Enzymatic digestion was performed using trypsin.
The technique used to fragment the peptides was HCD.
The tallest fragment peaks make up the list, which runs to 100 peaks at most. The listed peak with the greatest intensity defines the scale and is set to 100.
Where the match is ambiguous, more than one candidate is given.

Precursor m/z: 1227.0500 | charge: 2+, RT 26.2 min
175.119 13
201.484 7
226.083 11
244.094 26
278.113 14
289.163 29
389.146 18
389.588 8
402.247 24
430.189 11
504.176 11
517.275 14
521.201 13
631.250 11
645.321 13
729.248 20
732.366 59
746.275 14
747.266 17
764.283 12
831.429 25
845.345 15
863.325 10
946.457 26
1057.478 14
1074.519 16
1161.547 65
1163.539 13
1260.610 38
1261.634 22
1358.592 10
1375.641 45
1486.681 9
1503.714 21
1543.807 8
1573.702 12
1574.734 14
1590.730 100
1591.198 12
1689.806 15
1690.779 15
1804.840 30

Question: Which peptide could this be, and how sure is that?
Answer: ENYNQDVSQDVSQDVSQDINR
How sure: 99%
Alternatives: n/a

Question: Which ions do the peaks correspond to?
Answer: 175.119 (y1), 289.163 (y2), 402.247 (y3), 517.275 (y4), 645.321 (y5), 732.366 (y6), 831.429 (y7), 946.457 (y8), 1074.519 (y9), 1161.547 (y10), 1260.610 (y11), 1375.641 (y12), 1503.714 (y13), 1590.730 (y14), 1689.806 (y15), 1804.840 (y16), 244.094 (b2), 521.201 (b4), 764.283 (b6), 1057.478 (y9-NH3), 1486.681 (y13-NH3), 1573.702 (y14-NH3), 226.083 (b2-H2O), 389.146 (b3-H2O), 504.176 (b4-NH3), 631.250 (b5-H2O), 746.275 (b6-H2O), 747.266 (b6-NH3), 845.345 (b7-H2O), 278.113 (int(NY))

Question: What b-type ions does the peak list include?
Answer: b2, b4 and b6.

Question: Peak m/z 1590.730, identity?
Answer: The ion observed at m/z 1590.730 is y14. It represents the last 14 residues (SQDVSQDVSQDINR), charge 1+.

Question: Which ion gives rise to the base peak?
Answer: The peak at m/z 1590.730 is the ion y14, which here means the last 14 residues (SQDVSQDVSQDINR), charge 1+.

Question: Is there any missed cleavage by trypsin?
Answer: No missed cleavages.